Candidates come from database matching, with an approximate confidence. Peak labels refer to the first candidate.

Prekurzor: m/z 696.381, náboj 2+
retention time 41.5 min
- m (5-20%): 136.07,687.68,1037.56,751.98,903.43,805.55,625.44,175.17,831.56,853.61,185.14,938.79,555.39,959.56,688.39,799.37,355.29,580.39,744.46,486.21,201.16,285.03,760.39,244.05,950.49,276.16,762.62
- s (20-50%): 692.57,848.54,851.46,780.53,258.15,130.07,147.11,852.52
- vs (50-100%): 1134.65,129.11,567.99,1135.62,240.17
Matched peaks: y1 (147.11), y6 (580.39), y8 (780.53), y9 (851.46), y10 (950.49), y11 (1037.56), y12 (1134.65), y12(2+) (567.99), b2 (258.15), b3 (355.29), y1-H2O (129.11), b2-H2O (240.17), p-H2O(2+) (687.68), y12+i (1135.62)
Top hit: KEPSVASIAASFGK
Probability: 0.99
Close rivals: n/a
Modified residues: none
Calculated monoisotopic mass: 1390.7456 Da
Backbone bonds with an ion: 7 of 13
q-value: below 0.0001
Order not fixed by the main ion series: K1-E2, S7-I8, A9-G13

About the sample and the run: The sample was taken from Mus musculus. Conditions of this sample: strain: TX1072 female embryonic stem cell line or derived clone; material: embryonic stem cell nuclear extract; extract: anti-FLAG immunoprecipitation, on-bead digest. The digesting enzyme was trypsin. The instrument was Orbitrap Fusion, and the fragmentation method was HCD. Low-resolution MS/MS; allow 0.5 m/z on fragment masses.